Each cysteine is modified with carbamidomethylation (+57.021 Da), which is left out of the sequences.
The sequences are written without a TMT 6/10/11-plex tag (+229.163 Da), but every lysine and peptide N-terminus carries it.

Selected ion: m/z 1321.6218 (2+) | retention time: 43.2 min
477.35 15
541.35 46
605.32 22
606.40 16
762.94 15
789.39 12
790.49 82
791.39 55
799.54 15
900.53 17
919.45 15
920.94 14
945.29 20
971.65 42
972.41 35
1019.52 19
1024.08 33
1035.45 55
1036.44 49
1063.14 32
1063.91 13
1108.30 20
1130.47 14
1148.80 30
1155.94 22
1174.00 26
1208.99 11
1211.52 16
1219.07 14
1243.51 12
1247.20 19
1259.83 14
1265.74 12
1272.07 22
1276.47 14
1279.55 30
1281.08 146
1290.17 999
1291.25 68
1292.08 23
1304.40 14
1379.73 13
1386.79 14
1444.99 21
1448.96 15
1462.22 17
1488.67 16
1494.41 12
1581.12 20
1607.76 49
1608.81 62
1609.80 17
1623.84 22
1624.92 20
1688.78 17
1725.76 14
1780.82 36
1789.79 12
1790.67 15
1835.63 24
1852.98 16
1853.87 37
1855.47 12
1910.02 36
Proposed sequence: M[Oxidation]LDEEGDTQTEETQPSETK 90%
Formula: C102[13C]8H178N24[15N]2O46S | Theoretical neutral mass: 2641.2318 Da | Precursor error: -1.1 ppm | Matched intensity: 13% | Cleavages seen: 6 of 18 | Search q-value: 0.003 | Protein match: Eukaryotic translation initiation factor 2 subunit 2 (EIF2S2, P20042) | Measured neutral mass: 2641.229 Da | Residues whose order the peaks leave open: M1-D3, E4-D7, T8-E11, T13-Q14, P15-E17, T18-K19
Matched peaks: 477.35 [y2+]; 605.32 [b3+]; 790.49 [y5+]; 791.39 [y5+ isotope]; 1035.45 [b7+]; 1148.80 [y8+]; 1607.76 [y12+]; 1623.84 [b12+]; 1624.92 [b12+ isotope]

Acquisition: The analysed material came from Homo sapiens. Experimental condition: fraction: 2. Proteolytic enzyme: trypsin. Mass spectrometer: Orbitrap Fusion Lumos. Fragmentation method: CID. Fragments were measured at unit resolution, so match them within 0.5 m/z.